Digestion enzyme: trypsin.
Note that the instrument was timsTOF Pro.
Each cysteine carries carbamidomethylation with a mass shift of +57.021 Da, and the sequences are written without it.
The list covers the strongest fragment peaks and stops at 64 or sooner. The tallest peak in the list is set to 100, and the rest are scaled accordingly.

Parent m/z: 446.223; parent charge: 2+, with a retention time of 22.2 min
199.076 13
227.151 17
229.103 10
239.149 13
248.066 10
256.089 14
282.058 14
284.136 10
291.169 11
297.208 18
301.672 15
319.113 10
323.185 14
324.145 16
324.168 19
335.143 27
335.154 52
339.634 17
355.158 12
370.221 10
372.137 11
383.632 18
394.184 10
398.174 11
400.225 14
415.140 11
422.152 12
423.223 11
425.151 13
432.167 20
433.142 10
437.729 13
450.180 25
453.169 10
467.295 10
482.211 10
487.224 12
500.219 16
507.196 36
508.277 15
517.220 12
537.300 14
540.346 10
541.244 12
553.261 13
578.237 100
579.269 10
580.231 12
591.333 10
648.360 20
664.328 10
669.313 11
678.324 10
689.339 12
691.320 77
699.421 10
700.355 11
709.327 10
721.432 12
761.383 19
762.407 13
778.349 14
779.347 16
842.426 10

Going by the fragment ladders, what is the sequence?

Precursor m/z 446.223 at 2+ works out to 890.431 Da neutral mass.

We read the y series from the C-terminus, starting from water plus a proton (19.018):
y2 335.154: +316.136 = a mass that would fit C(+57.02) + R
y3 450.180: +115.026 = maybe D
y4 507.196: +57.016 = G
y5 578.237: +71.041 = A
y6 691.320: +113.083 = L/I
y7 778.349: +87.029 = S
Gap from the last y ion to MH+: 113.09 = L/I

Result: LSLAG<115.026><316.136>, incomplete where a mass is shown. Mass does not tell L from I, so L stands for either.

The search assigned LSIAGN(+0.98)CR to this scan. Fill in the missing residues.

N(+0.98) weighs 115.027, for the gap of 115.026.
C(+57.02)R weighs 316.132, for the gap of 316.136.
Total: 890.428 Da calculated, 890.431 Da from the precursor.

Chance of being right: 99%
Labelled peaks:
y2+ 335.154
y3-H2O+ 432.167
y3-NH3+ 433.142
y3+ 450.180
y4+ 507.196
y5+ 578.237
y6+ 691.320
y7+ 778.349